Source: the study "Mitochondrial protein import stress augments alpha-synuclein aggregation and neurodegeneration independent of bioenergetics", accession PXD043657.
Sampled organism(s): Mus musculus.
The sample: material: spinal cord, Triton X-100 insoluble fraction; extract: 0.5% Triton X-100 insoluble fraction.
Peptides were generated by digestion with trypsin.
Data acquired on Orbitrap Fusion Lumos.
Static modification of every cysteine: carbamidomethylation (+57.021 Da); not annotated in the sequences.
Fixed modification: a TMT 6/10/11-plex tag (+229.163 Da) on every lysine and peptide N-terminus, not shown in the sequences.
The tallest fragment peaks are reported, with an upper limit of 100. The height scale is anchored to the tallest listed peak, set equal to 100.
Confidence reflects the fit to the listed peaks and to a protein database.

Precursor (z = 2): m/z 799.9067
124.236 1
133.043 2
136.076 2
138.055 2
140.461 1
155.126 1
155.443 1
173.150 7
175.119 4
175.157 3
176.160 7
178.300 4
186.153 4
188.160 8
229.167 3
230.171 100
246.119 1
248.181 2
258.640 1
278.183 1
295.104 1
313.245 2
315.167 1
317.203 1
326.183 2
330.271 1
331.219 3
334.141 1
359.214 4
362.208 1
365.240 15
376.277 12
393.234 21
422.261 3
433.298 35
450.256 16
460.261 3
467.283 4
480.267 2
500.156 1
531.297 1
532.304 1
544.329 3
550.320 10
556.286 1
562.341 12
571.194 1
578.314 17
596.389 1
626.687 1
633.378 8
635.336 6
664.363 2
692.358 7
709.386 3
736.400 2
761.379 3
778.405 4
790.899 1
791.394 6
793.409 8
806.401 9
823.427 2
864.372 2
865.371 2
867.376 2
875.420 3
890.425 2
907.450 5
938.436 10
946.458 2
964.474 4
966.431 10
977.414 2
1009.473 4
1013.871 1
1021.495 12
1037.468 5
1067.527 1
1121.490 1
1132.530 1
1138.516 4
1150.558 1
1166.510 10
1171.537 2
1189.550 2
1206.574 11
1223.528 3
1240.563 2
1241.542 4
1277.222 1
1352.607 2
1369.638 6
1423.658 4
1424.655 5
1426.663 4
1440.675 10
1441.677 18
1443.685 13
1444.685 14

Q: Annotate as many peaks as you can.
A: C(cam) immonium at 133.04 | Y immonium at 136.08 | intact tag at 230.17 | a1 at 365.24 | y1 at 376.28 | b1 at 393.23 | a2 at 422.26 | y2 at 433.30 | b2 at 450.26 | y3-H2O at 544.33 | a3 at 550.32 | y3 at 562.34 | b3 at 578.31 | y4 at 633.38 | b4 at 635.34 | a5 at 664.36 | b5 at 692.36 | a6 at 778.41 | prec-H2O++ at 790.90 | prec-NH3++ at 791.39 | y5 at 793.41 | b6 at 806.40 | y6-NH3 at 890.43 | y6 at 907.45 | a7 at 938.44 | y7-H2O at 946.46 | y7 at 964.47 | b7 at 966.43 | a8 at 1009.47 | y8 at 1021.50 | b8 at 1037.47 | y9-NH3 at 1132.53 | a9 at 1138.52 | b9 at 1166.51 | y10-NH3 at 1189.55 | y10 at 1206.57 | b10 at 1223.53

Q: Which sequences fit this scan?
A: YGQGGNCAEGK - high

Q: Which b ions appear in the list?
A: b1, b2, b3, b4, b5, b6, b7, b8, b9 and b10.

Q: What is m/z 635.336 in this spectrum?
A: The identity of the m/z 635.336 peak is b4: the first 4 residues (YGQG), charge 1+.

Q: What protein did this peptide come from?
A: Secernin-3 (Scrn3, Q3TMH2), residues 137 to 147.

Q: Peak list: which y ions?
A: y1, y2, y3, y4, y5, y6, y7, y8 and y10.